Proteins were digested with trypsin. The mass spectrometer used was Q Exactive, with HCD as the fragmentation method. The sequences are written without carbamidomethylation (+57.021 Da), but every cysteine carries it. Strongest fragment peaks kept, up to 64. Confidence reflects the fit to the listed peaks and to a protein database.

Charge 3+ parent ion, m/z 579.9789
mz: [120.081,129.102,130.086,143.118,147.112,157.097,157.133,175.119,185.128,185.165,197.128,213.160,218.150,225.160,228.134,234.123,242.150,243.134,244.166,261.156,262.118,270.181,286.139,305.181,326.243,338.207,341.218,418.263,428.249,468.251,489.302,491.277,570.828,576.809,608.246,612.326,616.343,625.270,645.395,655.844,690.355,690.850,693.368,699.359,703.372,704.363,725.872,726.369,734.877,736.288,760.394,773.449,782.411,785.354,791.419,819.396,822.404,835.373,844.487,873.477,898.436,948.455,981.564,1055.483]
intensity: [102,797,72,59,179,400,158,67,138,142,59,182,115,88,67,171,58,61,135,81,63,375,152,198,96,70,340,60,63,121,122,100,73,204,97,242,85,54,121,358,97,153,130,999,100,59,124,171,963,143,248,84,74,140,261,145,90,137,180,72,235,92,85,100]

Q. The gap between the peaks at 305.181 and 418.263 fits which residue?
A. The gap comes to 113.082. The residue that fits is leucine or isoleucine (L/I), residue mass 113.084.

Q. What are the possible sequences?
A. GVIASSAGNHAQGVALSAK
Assignment confidence: confident, 99%

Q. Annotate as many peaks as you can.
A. y1 147.11 | y2 218.15 | y3 305.18 | y4 418.26 | y5 489.30 | y7 645.40 | y8 773.45 | y9 844.49 | y10++ 491.28 | y12++ 576.81 | y13++ 612.33 | y14++ 655.84 | y15++ 699.36 | y16++ 734.88 | y17++ 791.42 | b2 157.10 | b3 270.18 | b4 341.22 | b5 428.25 | y1-NH3 130.09 | y15-H2O++ 690.36 | y15-NH3++ 690.85 | y16-H2O++ 725.87 | y16-NH3++ 726.37 | y17-H2O++ 782.41 | b11-NH3 948.46 | a2 129.10 | int IA-CO 157.13 | int IA 185.13 | int VI-CO 185.17 | int VI 213.16 | int GVA 228.13